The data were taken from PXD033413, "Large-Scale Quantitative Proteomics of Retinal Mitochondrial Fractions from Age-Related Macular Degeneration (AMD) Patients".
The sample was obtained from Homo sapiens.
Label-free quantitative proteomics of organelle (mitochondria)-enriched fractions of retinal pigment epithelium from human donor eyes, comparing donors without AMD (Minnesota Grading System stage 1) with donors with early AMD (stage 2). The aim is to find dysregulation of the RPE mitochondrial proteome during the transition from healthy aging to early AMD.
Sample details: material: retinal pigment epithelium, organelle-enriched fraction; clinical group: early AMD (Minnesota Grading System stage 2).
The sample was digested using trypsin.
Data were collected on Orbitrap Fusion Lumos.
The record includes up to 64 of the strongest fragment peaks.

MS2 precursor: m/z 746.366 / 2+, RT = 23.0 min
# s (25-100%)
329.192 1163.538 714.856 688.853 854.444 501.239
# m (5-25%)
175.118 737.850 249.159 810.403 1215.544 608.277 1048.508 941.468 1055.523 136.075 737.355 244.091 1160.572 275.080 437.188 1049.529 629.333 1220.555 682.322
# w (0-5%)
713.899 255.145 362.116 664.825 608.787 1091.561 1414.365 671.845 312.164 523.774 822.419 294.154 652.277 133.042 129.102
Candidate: N[+0.9840]GAAGGPRPAPTDGPR
Confidence in the match: good, 90%
PTMs: deamidation on N1; Formula: C61H98N22O22; Monoisotopic mass: 1490.7226 Da; Share of listed intensity explained: 56%; Backbone bonds with an ion: 7 of 15; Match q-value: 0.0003; Protein match: Ceramide synthase 4 (CERS4, Q9HA82); Location: 364-379; Neutral mass: 1490.717 Da; Order taken from the database: G2-A3, A4-R8, P9-T12
Matched peaks: 175.118 = y1; 244.091 = b3; 255.145 = y2-NH3; 312.164 = y3-NH3; 329.192 = y3; 523.774 = y10-NH3++; 682.322 = b8; 688.853 = y15++; 737.355 = precursor-H2O++; 737.850 = precursor-NH3++; 810.403 = y8; 1048.508 = b12; 1160.572 = y12-NH3; 1163.538 = b13; 1220.555 = b14